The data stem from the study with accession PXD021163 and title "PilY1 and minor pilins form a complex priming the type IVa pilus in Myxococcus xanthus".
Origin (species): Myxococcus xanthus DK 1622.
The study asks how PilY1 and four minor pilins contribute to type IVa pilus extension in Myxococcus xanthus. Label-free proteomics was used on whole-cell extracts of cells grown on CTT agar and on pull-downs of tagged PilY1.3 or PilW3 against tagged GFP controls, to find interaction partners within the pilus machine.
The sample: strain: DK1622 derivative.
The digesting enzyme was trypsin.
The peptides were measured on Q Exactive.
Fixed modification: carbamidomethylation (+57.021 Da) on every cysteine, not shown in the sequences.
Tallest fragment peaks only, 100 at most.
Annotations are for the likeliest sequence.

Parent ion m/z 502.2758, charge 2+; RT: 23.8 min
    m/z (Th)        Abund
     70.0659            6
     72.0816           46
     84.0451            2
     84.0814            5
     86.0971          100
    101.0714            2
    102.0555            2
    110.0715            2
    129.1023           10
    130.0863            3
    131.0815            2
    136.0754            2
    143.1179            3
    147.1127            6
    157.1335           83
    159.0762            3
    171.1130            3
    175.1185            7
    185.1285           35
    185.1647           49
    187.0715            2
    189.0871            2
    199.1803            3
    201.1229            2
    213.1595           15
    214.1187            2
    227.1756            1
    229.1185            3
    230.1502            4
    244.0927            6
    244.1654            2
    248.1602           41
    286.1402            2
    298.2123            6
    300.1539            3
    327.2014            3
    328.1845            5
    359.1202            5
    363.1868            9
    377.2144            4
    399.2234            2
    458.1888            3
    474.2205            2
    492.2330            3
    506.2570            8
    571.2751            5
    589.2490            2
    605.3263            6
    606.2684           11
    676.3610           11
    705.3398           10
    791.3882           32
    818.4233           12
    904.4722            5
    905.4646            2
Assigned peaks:
175.1185  y1 +R
377.2144  y3 +TT
506.2570  y4 +E
605.3263  y5 +V
676.3610  y6 +A
791.3882  y7 +D
904.4722  y8 +L
213.1595  b2 +VL
328.1845  b3 +D
399.2234  b4 +A
185.1647  a2
143.1179  internal AV-28
159.0762  internal DA-28
171.1130  internal AV
187.0715  internal DA
201.1229  internal LD-28
229.1185  internal LD
286.1402  internal DAV
300.1539  internal LDA
72.0816  Imm-V
84.0451  Imm-E-18
86.0971  Imm-L/I
102.0555  Imm-E
Possible sequences:
- VLDAVETTR [99%]
Elemental formula: C42H74N12O16; Precursor mass error: +2.5 ppm; Matched intensity: 52%; Bond coverage: 7 of 8; Protein match: Nucleoside triphosphate pyrophosphatase (MXAN_1986, Q1DAV2); Taxon: Myxococcus xanthus; Neutral mass: 1002.537 Da; Residues the ladder does not order: none